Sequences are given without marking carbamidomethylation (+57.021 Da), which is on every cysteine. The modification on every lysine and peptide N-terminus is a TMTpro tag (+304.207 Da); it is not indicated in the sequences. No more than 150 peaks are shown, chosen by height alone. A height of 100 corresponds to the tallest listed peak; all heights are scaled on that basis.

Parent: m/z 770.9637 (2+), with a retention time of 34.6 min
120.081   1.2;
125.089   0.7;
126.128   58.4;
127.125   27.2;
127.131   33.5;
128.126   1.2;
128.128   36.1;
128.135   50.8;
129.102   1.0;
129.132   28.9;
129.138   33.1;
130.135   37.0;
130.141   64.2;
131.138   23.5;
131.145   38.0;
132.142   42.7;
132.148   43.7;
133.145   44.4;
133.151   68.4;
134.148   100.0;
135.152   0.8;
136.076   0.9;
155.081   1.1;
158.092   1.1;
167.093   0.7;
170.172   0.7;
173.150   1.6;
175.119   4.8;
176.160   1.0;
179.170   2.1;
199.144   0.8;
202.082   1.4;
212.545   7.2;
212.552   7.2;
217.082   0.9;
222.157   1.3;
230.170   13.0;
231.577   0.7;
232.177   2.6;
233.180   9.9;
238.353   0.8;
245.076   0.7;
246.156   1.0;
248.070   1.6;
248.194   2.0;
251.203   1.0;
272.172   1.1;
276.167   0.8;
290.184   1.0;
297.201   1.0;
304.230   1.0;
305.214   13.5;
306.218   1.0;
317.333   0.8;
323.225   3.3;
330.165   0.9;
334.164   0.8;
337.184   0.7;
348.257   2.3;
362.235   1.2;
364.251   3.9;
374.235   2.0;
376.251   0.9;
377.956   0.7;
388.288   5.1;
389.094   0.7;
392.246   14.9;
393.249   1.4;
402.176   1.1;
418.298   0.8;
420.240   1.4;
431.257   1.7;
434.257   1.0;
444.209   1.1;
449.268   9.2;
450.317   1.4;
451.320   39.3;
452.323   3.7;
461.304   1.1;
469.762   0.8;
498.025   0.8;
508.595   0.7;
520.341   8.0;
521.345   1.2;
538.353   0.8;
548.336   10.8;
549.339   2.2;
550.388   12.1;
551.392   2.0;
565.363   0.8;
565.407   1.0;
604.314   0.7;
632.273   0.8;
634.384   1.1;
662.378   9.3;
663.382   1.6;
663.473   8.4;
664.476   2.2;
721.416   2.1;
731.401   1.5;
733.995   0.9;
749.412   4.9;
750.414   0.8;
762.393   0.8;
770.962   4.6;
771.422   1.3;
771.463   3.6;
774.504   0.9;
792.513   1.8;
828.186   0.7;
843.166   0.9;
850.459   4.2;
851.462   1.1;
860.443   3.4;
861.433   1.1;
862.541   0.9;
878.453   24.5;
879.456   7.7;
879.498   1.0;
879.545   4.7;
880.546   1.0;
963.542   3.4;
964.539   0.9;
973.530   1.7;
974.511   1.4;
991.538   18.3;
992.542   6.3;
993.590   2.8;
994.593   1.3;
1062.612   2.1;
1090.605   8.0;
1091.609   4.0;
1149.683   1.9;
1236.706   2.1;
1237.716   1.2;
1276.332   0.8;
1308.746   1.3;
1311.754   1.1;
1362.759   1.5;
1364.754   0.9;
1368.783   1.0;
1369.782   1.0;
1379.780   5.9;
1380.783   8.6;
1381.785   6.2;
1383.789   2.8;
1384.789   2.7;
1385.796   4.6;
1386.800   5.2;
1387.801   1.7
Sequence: SGVNSELVK
Confidence in the match: 0.99
Formula: C55[13C]14H119N13[15N]4O21
Theoretical neutral mass: 1539.9118 Da
Precursor mass error: +0.7 ppm
Matched intensity: 86%
Bond coverage: 8 of 8
Protein: Protein DEK (Dek, Q6AXS3)
Organism: Rattus norvegicus
Observed mass: 1539.913 Da
Order taken from the database: none
Annotation: y1 = 451.32; y2 = 550.39; y3 = 663.47; y4 = 792.51; y5 = 879.55; y6 = 993.59; y8 = 1149.68; b1 = 392.25; b2 = 449.27; b3 = 548.34; b4 = 662.38; b5 = 749.41; b6 = 878.45; b7 = 991.54; b8 = 1090.61; y4-H2O = 774.50; b2-H2O = 431.26; b5-H2O = 731.40; b6-H2O = 860.44; b6-NH3 = 861.43; b7-H2O = 973.53; b7-NH3 = 974.51; a1 = 364.25; a3 = 520.34; a4 = 634.38; a5 = 721.42; a6 = 850.46; a7 = 963.54; a8 = 1062.61; parent^2 = 770.96; internal NS = 202.08; internal SE = 217.08; internal SEL = 330.17; internal NSEL = 444.21; cleaved tag = 305.21; reporter = 126.13; reporter = 127.13; reporter = 127.13; reporter = 128.13; reporter = 128.13; reporter = 128.14; reporter = 129.13; reporter = 129.14; reporter = 130.14; reporter = 130.14; reporter = 131.14; reporter = 131.15; reporter = 132.14; reporter = 132.15; reporter = 133.15; reporter = 133.15; reporter = 134.15; reporter = 135.15; cleaved tag M+1 = 306.22; b1 M+1 = 393.25; y1 M+1 = 452.32; a3 M+1 = 521.35; b3 M+1 = 549.34; y2 M+1 = 551.39; b4 M+1 = 663.38; y3 M+1 = 664.48; b5 M+1 = 750.41; parent^2 M+1 = 771.46; a6 M+1 = 851.46; b6 M+1 = 879.46; y5 M+1 = 880.55; a7 M+1 = 964.54; b7 M+1 = 992.54; y6 M+1 = 994.59; b8 M+1 = 1091.61

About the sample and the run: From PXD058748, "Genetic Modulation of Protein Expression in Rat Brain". Species of origin: Rattus norvegicus. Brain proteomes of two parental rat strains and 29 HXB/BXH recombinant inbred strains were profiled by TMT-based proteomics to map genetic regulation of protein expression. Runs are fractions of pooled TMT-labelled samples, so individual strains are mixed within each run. Enzyme: trypsin. Fragmentation by HCD; spectra measured on Orbitrap Fusion.